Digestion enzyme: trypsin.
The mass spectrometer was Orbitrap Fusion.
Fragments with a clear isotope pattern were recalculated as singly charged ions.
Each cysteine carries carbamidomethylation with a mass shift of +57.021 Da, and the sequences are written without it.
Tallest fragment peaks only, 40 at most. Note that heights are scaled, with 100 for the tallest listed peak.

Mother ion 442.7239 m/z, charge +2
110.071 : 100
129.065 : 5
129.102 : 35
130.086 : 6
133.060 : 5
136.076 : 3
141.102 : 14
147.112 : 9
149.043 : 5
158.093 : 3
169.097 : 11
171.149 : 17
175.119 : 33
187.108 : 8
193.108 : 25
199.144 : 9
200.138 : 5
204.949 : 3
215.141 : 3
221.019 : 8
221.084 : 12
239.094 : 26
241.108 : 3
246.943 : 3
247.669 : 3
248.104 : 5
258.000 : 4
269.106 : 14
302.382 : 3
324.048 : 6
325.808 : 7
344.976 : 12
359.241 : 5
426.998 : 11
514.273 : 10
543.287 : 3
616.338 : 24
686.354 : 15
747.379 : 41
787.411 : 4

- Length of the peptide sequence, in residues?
  Number of residues: 7.

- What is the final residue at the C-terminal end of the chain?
  Arginine (R)

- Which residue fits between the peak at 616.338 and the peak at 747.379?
  Difference 131.041, in line with methionine (M) (residue mass 131.040).

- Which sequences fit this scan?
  {"HMQEALR": "85%", "none of these": "15%"}

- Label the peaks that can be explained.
  imm. H at 110.071; y1-NH3 at 158.093; y1 at 175.119; a2 at 241.108; b2 at 269.106; y3 at 359.241; y5 at 616.338; y6 at 747.379

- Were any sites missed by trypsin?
  No.